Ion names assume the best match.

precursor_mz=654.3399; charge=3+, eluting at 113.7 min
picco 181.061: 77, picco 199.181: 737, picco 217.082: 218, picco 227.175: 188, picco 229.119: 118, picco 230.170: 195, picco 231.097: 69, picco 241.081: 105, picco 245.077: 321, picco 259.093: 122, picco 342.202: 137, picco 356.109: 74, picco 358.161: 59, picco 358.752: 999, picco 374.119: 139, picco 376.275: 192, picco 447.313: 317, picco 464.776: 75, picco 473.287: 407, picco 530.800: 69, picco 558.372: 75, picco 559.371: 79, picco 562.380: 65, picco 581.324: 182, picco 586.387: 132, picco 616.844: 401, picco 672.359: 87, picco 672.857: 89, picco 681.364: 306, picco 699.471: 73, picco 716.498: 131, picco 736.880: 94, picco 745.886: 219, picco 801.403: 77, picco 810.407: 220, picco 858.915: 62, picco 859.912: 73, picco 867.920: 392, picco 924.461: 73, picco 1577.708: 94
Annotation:
y1 +K[TMT6plex] 376.275
y2 +A 447.313
y4 +LR 716.498
y4++ 358.752
y6++ +ND 473.287
y7++ +D 530.800
y8++ +T 581.324
y9++ +A 616.844
y10++ +E 681.364
y11++ +E 745.886
y12++ +E 810.407
y13++ +D 867.920
y14++ +L 924.461
b2 +LL 227.175
b3 +D 342.202
y3-NH3 586.387
y4-NH3 699.471
y6-NH3++ 464.776
y10-H2O++ 672.359
y10-NH3++ 672.857
y11-H2O++ 736.880
y12-H2O++ 801.403
y13-H2O++ 858.915
a2 199.181
internal TD 217.082
internal LD 229.119
internal EE-CO 231.097
internal EE-H2O 241.081
internal DE 245.077
internal EE 259.093
internal DEE-H2O 356.109
internal LDE 358.161
internal DEE 374.119
intact tag 230.170
Candidate: LLDEEEATDNDLRAK[TMT6plex] 99%
Precursor error: +1.4 ppm | Intensity explained: 94% | Bonds covered: 12 of 14 | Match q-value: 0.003 | Protein match: Programmed cell death 6-interacting protein (PDCD6IP, Q8WUM4) | Position in protein: 457-471 | Protein's organism: Homo sapiens | Neutral mass: 1959.998 Da

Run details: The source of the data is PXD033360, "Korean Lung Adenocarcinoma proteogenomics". Organism of origin: Homo sapiens. Recorded for this sample: material: lung tissue; clinical group: never-smoker lung adenocarcinoma without EGFR or ALK alteration; extract: tryptic peptides, high-pH reversed-phase fraction, global proteome; fraction: 23. The digestion used trypsin. Spectra were acquired by HCD fragmentation; the instrument was Q Exactive.